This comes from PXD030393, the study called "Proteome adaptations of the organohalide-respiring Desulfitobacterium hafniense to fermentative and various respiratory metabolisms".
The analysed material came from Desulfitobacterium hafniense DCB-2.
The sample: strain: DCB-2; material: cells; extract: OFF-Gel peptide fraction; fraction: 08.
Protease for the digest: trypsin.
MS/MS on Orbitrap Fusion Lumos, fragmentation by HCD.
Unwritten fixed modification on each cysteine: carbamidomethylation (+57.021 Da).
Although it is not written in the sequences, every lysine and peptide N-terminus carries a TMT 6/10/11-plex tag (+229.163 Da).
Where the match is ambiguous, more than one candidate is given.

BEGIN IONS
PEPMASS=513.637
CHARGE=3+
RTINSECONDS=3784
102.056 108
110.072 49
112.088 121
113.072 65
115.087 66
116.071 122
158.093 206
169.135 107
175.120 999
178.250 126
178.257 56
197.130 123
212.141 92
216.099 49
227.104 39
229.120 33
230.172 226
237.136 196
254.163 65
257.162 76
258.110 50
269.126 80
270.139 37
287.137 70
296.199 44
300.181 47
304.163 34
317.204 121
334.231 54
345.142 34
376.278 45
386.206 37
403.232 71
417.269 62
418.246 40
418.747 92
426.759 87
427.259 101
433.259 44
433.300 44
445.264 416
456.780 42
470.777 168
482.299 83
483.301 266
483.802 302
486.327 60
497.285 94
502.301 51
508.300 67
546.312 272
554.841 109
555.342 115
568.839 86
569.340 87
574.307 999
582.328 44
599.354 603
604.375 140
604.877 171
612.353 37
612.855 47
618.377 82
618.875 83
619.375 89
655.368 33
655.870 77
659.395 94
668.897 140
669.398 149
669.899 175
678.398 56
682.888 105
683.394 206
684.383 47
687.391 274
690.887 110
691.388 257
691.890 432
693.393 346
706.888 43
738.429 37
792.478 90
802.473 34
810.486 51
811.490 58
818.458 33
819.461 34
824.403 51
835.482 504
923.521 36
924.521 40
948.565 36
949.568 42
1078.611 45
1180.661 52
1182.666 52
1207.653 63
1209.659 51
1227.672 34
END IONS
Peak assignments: 175.120 is y1, 304.163 is y2, 403.232 is y3, 502.301 is y4, 599.354 is y5, 300.181 is y5 2+, 426.759 is y7 2+, 483.301 is y8 2+, 317.204 is b1, 445.264 is b2, 574.307 is b3, 687.391 is b4, 470.777 is b6 2+, 568.839 is b8 2+, 618.377 is b9 2+, 682.888 is b10 2+, 158.093 is y1-NH3, 287.137 is y2-NH3, 386.206 is y3-NH3, 582.328 is y5-NH3, 738.429 is y6-NH3, 835.482 is y7-NH3, 418.246 is y7-NH3 2+, 948.565 is y8-NH3, 923.521 is b6-NH3, 417.269 is a2, 546.312 is a3, 659.395 is a4, 169.135 is int(PV-CO), 197.130 is int(PV), 229.120 is int(VE), 254.163 is int(PR), 258.110 is int(QE), 296.199 is int(PVV), 678.398 is int(PRPVVE), 102.056 is imm E, 112.088 is imm R-NH3, 230.172 is intact tag, 483.802 is y8 2+ isotope, 569.340 is b8 2+ isotope, 618.875 is b9 2+ isotope, 619.375 is b9 2+ 2nd isotope, 924.521 is b6-NH3 isotope, 949.568 is y8-NH3 isotope
Best hit: SQEIPRPVVER, 0.99
Modified residues: only the fixed ones; Molecular formula: C64[13C]4H116N19[15N]O20; Calculated monoisotopic mass: 1537.8779 Da; Matched intensity: 59%; Cleavages seen: 9 of 10; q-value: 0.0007; From protein: Flagellar protein FlaG protein (Dhaf_4161, B8FTS7); Protein positions: 29-39; Protein's organism: Desulfitobacterium hafniense; Observed mass: 1537.889 Da